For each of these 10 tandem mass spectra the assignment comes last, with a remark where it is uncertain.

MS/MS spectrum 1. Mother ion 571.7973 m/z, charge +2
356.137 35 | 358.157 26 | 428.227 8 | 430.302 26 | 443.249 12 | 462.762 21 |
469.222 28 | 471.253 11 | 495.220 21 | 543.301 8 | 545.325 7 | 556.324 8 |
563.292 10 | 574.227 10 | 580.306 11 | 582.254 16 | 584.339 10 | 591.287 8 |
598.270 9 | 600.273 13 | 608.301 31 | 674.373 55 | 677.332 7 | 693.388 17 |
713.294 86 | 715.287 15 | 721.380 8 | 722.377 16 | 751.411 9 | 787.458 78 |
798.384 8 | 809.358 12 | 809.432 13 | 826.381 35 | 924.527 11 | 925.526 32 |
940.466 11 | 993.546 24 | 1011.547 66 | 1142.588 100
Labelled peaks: 430.30 y(4) | 545.33 y(5) +D | 674.37 y(6) +E | 787.46 y(7) +L | 924.53 y(8) +H | 462.76 y(8)²⁺ | 1011.55 y(9) +S | 356.14 b(3) +MSH | 469.22 b(4) +L | 598.27 b(5) +E | 713.29 b(6) +D | 826.38 b(7) +I | 993.55 y(9)-H2O | 798.38 a(7) | 563.29 parent-NH3²⁺ | 1142.59 parent | 495.22 int HLED
Best hit: MSHLEDILGK
Confidence in the match: near certain, 99%
Alternatives: none in contention
Matched intensity: 67%
From protein: SUN domain-containing protein 1 (SUN1, O94901)
Order not fixed by the main ion series: L8-K10

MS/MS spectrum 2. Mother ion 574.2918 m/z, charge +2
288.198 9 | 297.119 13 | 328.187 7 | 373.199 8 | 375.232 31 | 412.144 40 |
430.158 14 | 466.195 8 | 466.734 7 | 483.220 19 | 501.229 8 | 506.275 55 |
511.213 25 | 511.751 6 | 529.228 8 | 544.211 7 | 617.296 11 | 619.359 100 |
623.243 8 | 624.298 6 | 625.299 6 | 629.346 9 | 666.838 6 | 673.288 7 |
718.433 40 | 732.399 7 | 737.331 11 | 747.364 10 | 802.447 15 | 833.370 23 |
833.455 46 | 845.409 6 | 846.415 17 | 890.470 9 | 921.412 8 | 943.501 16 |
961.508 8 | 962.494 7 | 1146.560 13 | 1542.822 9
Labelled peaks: 288.20 y(2) +IR | 375.23 y(3) +S | 506.28 y(4) +M | 619.36 y(5) +I | 718.43 y(6) +V | 833.46 y(7) +D | 961.51 y(8) +Q | 430.16 b(4) | 529.23 b(5) +V | 943.50 y(8)-H2O | 297.12 b(3)-H2O | 412.14 b(4)-H2O | 511.21 b(5)-H2O | 624.30 b(6)-H2O | 501.23 a(5) | 328.19 int DVI
Best hit: EGQDVIMSIR
Confidence in the match: near certain, 99%
Alternatives: none in contention
Matched intensity: 64%
From protein: Striated muscle preferentially expressed protein kinase (SPEG, Q15772)
Order not fixed by the main ion series: E1-G2, I9-R10

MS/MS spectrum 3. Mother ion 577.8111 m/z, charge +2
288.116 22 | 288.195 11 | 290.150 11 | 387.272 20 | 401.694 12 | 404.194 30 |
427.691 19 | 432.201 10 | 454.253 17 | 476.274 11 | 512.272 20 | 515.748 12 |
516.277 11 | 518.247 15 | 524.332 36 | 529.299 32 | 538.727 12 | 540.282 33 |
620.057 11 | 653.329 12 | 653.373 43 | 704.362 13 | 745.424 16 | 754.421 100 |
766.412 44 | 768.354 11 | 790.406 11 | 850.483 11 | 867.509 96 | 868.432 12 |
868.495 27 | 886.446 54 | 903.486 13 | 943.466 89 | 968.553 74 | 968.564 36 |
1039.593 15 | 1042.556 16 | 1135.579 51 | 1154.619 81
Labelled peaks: 387.27 y(3) +VIR | 524.33 y(4) +H | 653.37 y(5) +E | 754.42 y(6) +T | 867.51 y(7) +L | 968.55 y(8) +T | 1039.59 y(9) +A | 288.12 b(3) +DAT | 768.35 b(7) | 850.48 y(7)-NH3 | 1154.62 parent
Best hit: DATLTEHVIR
Confidence in the match: near certain, 99%
Alternatives: none in contention
Matched intensity: 44%
From protein: Serine/threonine-protein phosphatase 2A 56 kDa regulatory subunit beta isoform (PPP2R5B, Q15173)
Order not fixed by the main ion series: V8-R10

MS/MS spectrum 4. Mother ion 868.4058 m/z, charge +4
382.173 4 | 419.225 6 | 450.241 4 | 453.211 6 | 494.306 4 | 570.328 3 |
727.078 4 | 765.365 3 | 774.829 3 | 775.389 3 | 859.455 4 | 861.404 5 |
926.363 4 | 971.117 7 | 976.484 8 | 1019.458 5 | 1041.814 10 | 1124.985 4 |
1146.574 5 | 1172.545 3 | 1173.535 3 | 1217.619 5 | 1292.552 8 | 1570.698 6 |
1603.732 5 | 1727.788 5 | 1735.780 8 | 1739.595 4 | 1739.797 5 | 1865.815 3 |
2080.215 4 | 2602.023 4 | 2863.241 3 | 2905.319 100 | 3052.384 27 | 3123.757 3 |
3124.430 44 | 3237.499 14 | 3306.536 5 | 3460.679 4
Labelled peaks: 494.31 y(4) | 1172.55 y(9) | 2905.32 y(23) | 3052.38 y(24) +F | 1041.81 y(25)³⁺ +A
Best hit: YAIAFPLIC(cam)AHFVHC(cam)THEMC(cam)PEEYPHLK
Confidence in the match: toss-up, 60%
Alternatives: none of these (toss-up, 40%)

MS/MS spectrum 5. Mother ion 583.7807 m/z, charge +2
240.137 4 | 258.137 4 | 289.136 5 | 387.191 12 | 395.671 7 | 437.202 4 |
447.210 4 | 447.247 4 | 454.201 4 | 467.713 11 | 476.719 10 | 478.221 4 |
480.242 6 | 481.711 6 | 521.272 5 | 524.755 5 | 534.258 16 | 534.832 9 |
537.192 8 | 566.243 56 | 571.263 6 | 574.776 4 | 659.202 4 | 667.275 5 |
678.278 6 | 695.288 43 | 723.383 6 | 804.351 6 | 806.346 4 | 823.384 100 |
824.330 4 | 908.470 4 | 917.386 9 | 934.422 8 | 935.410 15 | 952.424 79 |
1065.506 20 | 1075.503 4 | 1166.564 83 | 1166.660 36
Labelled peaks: 437.20 y(3) +MMR | 566.24 y(4) +E | 695.29 y(5) +E | 823.38 y(6) +K | 952.42 y(7) +E | 476.72 y(7)²⁺ | 1065.51 y(8) +L | 289.14 y(2)-NH3 | 806.35 y(6)-NH3 | 934.42 y(7)-H2O | 935.41 y(7)-NH3 | 467.71 y(7)-H2O²⁺ | 574.78 parent-H2O²⁺ | 1166.56 parent | 387.19 int EKE
Best hit: TLEKEEMMR
Confidence in the match: near certain, 99%
Alternatives: none in contention
Matched intensity: 72%
From protein: Disheveled-associated activator of morphogenesis 2 (DAAM2, Q86T65)
Order not fixed by the main ion series: M7-R9

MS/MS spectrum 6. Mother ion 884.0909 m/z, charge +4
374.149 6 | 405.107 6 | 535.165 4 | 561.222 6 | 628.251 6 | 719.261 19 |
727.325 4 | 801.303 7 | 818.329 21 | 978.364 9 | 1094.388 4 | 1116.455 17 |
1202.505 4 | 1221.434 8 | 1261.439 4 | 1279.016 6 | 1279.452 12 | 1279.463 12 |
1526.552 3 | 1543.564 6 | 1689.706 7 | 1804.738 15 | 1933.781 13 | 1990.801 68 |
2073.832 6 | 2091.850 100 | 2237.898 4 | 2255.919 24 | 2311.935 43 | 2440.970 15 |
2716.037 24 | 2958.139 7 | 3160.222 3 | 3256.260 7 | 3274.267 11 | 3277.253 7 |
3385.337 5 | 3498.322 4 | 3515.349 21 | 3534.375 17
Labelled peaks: 1689.71 y(13) | 1804.74 y(14) +D | 1933.78 y(15) +E | 1990.80 y(16) +G | 2091.85 y(17) +T | 2311.94 y(19) +GY | 2440.97 y(20) +E | 2716.04 y(22) +C(cam)D | 3160.22 y(26) | 3274.27 y(27) +N | 374.15 b(3) +C(cam)VN | 719.26 b(6) +GQC(cam) | 818.33 b(7) +V | 978.36 b(8) +C(cam) | 1279.45 b(11) +DEG | 1543.56 b(13) +YT | 2073.83 y(17)-H2O | 2237.90 y(18)-NH3 | 3256.26 y(27)-H2O | 801.30 b(7)-NH3 | 1261.44 b(11)-H2O | 1526.55 b(13)-NH3 | 405.11 int C(cam)DE | 535.17 int C(cam)VC(cam)D
Best hit: C(cam)VNGQC(cam)VC(cam)DEGYTGEDC(cam)SQLRC(cam)PNDC(cam)HSR
Confidence in the match: very likely, 90%
Alternatives: none in contention
Matched intensity: 73%
From protein: Tenascin (TNC, P24821)
Order not fixed by the main ion series: C1-V2, G4-C6, C17-R29

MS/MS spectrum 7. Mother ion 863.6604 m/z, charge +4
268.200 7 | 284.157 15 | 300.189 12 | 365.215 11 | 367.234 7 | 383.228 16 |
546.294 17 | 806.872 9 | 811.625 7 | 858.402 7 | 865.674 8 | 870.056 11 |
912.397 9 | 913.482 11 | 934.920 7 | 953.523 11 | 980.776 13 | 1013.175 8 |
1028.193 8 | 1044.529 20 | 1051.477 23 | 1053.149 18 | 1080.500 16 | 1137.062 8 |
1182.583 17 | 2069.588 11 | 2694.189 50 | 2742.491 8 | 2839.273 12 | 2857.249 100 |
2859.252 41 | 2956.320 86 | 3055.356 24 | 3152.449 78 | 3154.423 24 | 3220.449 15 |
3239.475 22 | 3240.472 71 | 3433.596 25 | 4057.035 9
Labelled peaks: 913.48 y(9) | 1044.53 y(10) +M | 2694.19 y(23) | 2857.25 y(24) +Y | 2956.32 y(25) +V | 3055.36 y(26) +V | 3152.45 y(27) +P | 1051.48 y(27)³⁺ | 3239.48 y(28) +S | 1080.50 y(28)³⁺ | 300.19 b(3) +LVS | 2839.27 y(24)-H2O | 383.23 int VSPV | 546.29 int PVVYS | 3240.47 y(28) isotope
Best hit: LVSPVVYSQNSAHC(cam)MTFWYHMSGSHVGTLR
Confidence in the match: very likely, 90%
Alternatives: none in contention
Matched intensity: 64%
From protein: Neuropilin-1 (NRP1, O14786)
Order not fixed by the main ion series: L1-V2, S8-H20, S22-R30

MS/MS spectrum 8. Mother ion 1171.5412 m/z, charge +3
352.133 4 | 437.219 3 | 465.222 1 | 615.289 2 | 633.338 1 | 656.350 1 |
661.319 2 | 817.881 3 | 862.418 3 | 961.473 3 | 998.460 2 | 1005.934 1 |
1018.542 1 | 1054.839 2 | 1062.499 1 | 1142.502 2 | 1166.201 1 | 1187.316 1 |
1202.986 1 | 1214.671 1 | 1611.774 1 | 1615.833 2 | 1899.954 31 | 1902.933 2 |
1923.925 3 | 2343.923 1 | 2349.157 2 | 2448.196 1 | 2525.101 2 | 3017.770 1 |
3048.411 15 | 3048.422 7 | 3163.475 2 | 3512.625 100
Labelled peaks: 615.29 y(5) | 817.88 y(15)²⁺ | 998.46 y(18)²⁺ +MET | 3048.41 y(28) | 352.13 b(3) +MGY | 465.22 b(4) +L | 3512.63 parent
Best hit: MGYLPVQTVLEGDNMETPASSPQLSHDDTHSR
Confidence in the match: toss-up, 60%
Alternatives: none of these (toss-up, 40%)

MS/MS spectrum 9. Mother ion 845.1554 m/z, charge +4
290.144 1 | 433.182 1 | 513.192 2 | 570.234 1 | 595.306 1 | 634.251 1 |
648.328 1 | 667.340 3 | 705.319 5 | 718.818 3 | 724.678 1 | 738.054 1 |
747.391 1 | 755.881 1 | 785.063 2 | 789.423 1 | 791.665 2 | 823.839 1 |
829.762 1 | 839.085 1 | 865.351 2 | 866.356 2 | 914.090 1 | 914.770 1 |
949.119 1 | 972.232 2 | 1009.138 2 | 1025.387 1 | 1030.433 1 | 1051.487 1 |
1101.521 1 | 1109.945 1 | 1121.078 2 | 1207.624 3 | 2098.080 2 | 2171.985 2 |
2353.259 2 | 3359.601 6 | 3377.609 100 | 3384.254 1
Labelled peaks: 290.14 y(2) +DR | 705.32 y(6) | 865.35 y(7) +C(cam) | 433.18 y(7)²⁺ | 1025.39 y(8) +C(cam) | 513.19 y(8)²⁺ | 718.82 y(13)²⁺ | 1207.62 b(10) | 2098.08 b(19) | 747.39 b(21)³⁺ +AA | 2353.26 b(22) +L | 949.12 b(26)³⁺ | 595.31 b(10)-H2O²⁺ | 3377.61 parent
Best hit: ILQHFHSESKPIC(cam)AVGHGVAALC(cam)C(cam)ATNEDR
Confidence in the match: very likely, 90%
Alternatives: none in contention
Matched intensity: 75%
From protein: Glutamine amidotransferase-like class 1 domain-containing protein 1 (GATD1, Q8NB37)
Order not fixed by the main ion series: I1-K10, P11-H17, G18-V19, A25-T26, N27-E28, D29-R30

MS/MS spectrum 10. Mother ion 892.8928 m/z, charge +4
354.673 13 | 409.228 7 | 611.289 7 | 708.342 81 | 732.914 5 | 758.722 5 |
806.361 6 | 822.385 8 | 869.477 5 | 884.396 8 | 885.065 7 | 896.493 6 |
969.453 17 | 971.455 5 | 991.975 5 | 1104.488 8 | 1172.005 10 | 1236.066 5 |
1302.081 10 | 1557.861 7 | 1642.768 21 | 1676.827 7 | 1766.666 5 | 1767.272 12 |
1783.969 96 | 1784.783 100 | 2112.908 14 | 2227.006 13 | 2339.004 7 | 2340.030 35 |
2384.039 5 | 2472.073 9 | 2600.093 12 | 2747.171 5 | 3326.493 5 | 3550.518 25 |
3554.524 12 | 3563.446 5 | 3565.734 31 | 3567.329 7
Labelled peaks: 409.23 y(3) +HPR | 611.29 y(5) +SD | 708.34 y(6) +P | 354.67 y(6)²⁺ | 822.39 y(7) +N | 969.45 y(8) +F | 884.40 y(22)³⁺ | 2112.91 b(18) | 2340.03 b(20) +LN | 2600.09 b(22) +ME | 2747.17 b(23) +F | 2384.04 y(20)-NH3 | 1104.49 b(19)-H2O²⁺ | 1784.78 parent²⁺
Best hit: EDTGC(cam)NLQHISDRENIDDLNMEFNPSDHPR
Confidence in the match: very likely, 90%
Alternatives: none in contention
Matched intensity: 49%
From protein: Cyclin-Y (CCNY, Q8ND76)
Order not fixed by the main ion series: E1-Q8, H9-D18, L19-N20, M21-E22, S26-D27, H28-R30

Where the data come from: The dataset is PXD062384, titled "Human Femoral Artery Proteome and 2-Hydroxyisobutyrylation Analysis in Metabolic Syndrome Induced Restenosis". Sample: Homo sapiens. The peptides come from proteins digested with trypsin. The mass spectrometer used for acquisition was timsTOF Pro. Processing: isotope clusters collapsed and converted to charge 1; other peaks left as measured.